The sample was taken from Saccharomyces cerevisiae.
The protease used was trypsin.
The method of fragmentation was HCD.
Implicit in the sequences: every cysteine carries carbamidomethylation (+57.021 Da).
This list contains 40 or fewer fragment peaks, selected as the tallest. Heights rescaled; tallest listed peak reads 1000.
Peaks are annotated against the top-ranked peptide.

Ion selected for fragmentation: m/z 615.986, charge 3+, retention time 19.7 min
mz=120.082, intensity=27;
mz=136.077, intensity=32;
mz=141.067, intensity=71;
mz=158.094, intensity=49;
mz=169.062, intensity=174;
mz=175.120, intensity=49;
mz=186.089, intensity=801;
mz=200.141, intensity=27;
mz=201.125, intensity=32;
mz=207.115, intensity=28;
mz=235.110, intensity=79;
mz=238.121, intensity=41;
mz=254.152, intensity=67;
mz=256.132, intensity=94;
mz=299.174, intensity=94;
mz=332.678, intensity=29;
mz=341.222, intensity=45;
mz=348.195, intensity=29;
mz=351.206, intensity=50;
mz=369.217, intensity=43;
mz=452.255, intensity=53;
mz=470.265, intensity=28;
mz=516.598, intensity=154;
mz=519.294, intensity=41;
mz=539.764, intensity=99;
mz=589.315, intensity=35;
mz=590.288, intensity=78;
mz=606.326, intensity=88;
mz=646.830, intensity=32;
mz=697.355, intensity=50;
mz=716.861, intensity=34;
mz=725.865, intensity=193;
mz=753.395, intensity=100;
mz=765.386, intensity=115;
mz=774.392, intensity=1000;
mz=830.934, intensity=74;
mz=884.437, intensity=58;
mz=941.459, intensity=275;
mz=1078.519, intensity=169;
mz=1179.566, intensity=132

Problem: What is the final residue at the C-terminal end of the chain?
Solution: Arginine, symbol R.

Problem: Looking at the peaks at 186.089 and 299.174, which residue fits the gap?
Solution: Gap: 113.085 | Match: leucine or isoleucine (L/I) | Residue mass: 113.084

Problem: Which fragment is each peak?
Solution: [(175.120, "y1"), (519.294, "y5"), (606.326, "y6"), (753.395, "y7"), (884.437, "y8"), (941.459, "y9"), (1078.519, "y10"), (539.764, "y10^2+"), (1179.566, "y11"), (590.288, "y11^2+"), (646.830, "y12^2+"), (697.355, "y13^2+"), (725.865, "y14^2+"), (774.392, "y15^2+"), (516.598, "y15^3+"), (830.934, "y16^2+"), (186.089, "b2"), (299.174, "b3"), (716.861, "y14-H2O^2+"), (765.386, "y15-H2O^2+"), (169.062, "b2-NH3"), (158.094, "a2"), (207.115, "internal FS-CO"), (235.110, "internal FS"), (238.121, "internal PGT-H2O"), (256.132, "internal PGT"), (369.217, "internal LPGT"), (470.265, "internal PGTIT"), (120.082, "imm F")]

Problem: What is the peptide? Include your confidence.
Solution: ANLPGTITHGMFSSASVR (99%)